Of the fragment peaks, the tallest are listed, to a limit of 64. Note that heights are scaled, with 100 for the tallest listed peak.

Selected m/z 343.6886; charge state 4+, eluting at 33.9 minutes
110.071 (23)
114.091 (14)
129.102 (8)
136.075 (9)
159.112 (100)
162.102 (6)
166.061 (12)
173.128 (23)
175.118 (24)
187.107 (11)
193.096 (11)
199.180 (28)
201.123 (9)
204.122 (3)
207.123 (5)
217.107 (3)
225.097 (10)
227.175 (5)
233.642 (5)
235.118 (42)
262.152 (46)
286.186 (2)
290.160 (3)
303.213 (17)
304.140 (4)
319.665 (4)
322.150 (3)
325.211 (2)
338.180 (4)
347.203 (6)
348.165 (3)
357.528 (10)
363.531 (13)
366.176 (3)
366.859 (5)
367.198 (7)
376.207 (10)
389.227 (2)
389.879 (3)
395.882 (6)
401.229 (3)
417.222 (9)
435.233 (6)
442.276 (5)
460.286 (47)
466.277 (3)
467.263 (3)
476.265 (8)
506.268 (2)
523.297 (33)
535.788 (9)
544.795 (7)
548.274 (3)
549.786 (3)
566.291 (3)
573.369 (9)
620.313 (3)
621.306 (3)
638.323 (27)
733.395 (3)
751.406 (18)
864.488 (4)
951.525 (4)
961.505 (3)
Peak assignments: y1 175.118 | y2 303.213 | y3 466.277 | y3^2 233.642 | y4 523.297 | y4^2 262.152 | y5 638.323 | y5^2 319.665 | y6 751.406 | y6^2 376.207 | y7 864.488 | y8 951.525 | y8^2 476.265 | y9^2 544.795 | y9^3 363.531 | y10^3 395.882 | b2 187.107 | y2-17 286.186 | y4-17 506.268 | y8-18^2 467.263 | y9-18^2 535.788 | a2 159.112 | internal SI-28 173.128 | internal II-28 199.180 | internal SI 201.123 | internal PH-28 207.123 | internal HS 225.097 | internal II 227.175 | internal PH 235.118 | internal PHS-18 304.140 | internal PHS 322.150 | internal HSI 338.180 | internal PHSI 435.233 | Imm-H 110.071 | Imm-Y 136.075
Match: SVPHSIIN(+0.98)GYKR 0.99
Mods: deamidation on N8
Molecular formula: C61H98N18O18
Error: -3.9 ppm
Share of listed intensity explained: 73%
Precursor neutral mass: 1370.725 Da

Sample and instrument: Biological source: Homo sapiens. The method of fragmentation was HCD.